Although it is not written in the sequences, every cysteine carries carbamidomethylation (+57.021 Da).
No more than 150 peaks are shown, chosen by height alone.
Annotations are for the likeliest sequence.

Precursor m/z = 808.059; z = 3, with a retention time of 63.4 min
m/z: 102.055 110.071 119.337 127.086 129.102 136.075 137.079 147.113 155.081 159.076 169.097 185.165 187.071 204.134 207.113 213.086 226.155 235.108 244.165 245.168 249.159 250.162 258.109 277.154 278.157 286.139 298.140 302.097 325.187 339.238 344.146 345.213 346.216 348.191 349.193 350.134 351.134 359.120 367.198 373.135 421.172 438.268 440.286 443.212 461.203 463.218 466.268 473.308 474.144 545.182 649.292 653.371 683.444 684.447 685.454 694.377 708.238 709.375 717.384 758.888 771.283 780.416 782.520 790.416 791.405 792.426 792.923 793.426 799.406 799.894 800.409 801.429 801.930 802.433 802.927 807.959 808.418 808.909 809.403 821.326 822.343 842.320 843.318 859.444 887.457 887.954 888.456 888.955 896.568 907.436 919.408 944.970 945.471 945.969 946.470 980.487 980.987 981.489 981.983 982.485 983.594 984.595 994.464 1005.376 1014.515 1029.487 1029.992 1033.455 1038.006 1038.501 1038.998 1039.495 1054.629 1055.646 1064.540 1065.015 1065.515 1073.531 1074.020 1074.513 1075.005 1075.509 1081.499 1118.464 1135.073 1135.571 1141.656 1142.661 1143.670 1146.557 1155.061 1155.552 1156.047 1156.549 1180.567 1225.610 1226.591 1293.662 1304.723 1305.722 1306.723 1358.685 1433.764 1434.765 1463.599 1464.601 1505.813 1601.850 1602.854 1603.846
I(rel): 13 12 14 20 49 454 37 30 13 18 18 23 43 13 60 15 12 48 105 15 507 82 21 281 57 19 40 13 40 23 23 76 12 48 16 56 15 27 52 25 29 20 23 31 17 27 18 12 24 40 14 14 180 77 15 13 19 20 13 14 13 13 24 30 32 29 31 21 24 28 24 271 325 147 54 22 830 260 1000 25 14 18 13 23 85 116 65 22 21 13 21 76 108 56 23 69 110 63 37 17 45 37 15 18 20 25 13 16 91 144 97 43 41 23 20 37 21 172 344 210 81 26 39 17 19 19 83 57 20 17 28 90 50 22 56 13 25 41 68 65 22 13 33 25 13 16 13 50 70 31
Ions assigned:
147.113	y1 +K
244.165	y2 +P
345.213	y3 +T
473.308	y4 +K
683.444	y6 +PL
782.520	y7 +V
896.568	y8 +N
983.594	y9 +S
1054.629	y10 +A
1141.656	y11 +S
1304.723	y12 +Y
1433.764	y13 +E
717.384	y13++
1601.850	y15 +PA
801.429	y15++
887.457	y17++ +GD
944.970	y18++ +N(deam)
980.487	y19++ +A
1038.006	y20++ +D
1073.531	y21++ +A
1155.061	y22++ +Y
277.154	b2 +IY
348.191	b3 +A
463.218	b4 +D
649.292	b6 +AN(deam)
821.326	b8 +GD
1118.464	b11 +PAE
129.102	y1-H2O
226.155	y2-H2O
792.426	y15-H2O++
792.923	y15-NH3++
1029.487	y20-NH3++
1065.015	y21-NH3++
1081.499	b21-NH3++
249.159	a2
159.076	int. SA
169.097	int. PA
187.071	int. AD
207.113	int. YA-CO
213.086	int. DP
235.108	int. YA
258.109	int. ADA
298.140	int. PAE
302.097	int. DAN(deam)
339.238	int. PLK
350.134	int. YAD
359.120	int. DAN(deam)G
373.135	int. ADAN(deam)
421.172	int. YADA
440.286	int. PLKT
461.203	int. PAEY
102.055	E immonium
136.075	Y immonium
137.079	Y immonium isotope
245.168	y2 isotope
250.162	a2 isotope
278.157	b2 isotope
346.216	y3 isotope
349.193	b3 isotope
351.134	int. YAD isotope
684.447	y6 isotope
685.454	y6 2nd isotope
793.426	y15-NH3++ isotope
801.930	y15++ isotope
802.433	y15++ 2nd isotope
887.954	y17++ isotope
888.456	y17++ 2nd isotope
888.955	y17++ 3rd isotope
945.471	y18++ isotope
945.969	y18++ 2nd isotope
946.470	y18++ 3rd isotope
980.987	y19++ isotope
981.489	y19++ 2nd isotope
981.983	y19++ 3rd isotope
984.595	y9 isotope
1029.992	y20-NH3++ isotope
1038.501	y20++ isotope
1038.998	y20++ 2nd isotope
1039.495	y20++ 3rd isotope
1065.515	y21-NH3++ isotope
1142.661	y11 isotope
1143.670	y11 2nd isotope
1305.722	y12 isotope
1306.723	y12 2nd isotope
1434.765	y13 isotope
1602.854	y15 isotope
1603.846	y15 2nd isotope
Leading candidate: IYADAN(deam)GDPAEYSASNVPLKTPK
Estimated confidence: very high
PTMs: deamidation on N6 | Calculated monoisotopic mass: 2421.1700 Da | Explained intensity: 58% | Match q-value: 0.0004 | Observed mass: 2421.155 Da

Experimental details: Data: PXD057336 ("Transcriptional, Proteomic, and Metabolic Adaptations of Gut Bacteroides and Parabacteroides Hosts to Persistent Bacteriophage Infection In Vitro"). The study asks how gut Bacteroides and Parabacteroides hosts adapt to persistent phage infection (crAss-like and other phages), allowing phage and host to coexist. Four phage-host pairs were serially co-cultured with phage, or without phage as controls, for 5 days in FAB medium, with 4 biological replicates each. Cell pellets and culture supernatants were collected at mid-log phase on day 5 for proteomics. Protein cleavage by trypsin. Spectra were recorded on Orbitrap Exploris 480 using HCD fragmentation.